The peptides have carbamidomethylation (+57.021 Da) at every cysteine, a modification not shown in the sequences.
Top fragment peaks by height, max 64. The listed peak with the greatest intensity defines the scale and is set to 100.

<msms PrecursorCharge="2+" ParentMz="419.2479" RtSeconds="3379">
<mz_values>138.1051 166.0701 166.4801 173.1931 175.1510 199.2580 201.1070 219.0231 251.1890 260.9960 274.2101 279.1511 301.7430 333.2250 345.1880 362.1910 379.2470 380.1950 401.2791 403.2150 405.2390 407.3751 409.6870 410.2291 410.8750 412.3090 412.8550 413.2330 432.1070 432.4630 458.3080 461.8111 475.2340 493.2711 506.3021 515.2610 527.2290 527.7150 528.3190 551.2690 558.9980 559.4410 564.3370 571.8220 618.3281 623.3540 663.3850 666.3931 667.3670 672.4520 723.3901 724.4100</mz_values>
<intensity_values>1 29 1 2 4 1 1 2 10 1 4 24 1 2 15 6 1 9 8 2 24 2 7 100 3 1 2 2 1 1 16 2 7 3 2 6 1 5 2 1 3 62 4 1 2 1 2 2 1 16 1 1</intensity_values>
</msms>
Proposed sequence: [+27.9949]-HITLAVR 0.80; anything else 0.20
Precursor neutral mass: 836.481 Da
Ion assignments: 279.1511 (b2+), 362.1910 (b3-H2O+), 380.1950 (b3+), 410.2291 (prec-H2O++), 458.3080 (y4+), 493.2711 (b4+), 663.3850 (b6+), 672.4520 (y6+)

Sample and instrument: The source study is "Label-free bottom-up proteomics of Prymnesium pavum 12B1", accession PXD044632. The specimen is from Prymnesium parvum. Sample details: strain: 12B1; material: lyophilized cell pellet; extract: tryptic peptides (urea/SDS lysate). Proteins were cut into peptides with trypsin. How were the spectra acquired? On Orbitrap Fusion, using CID.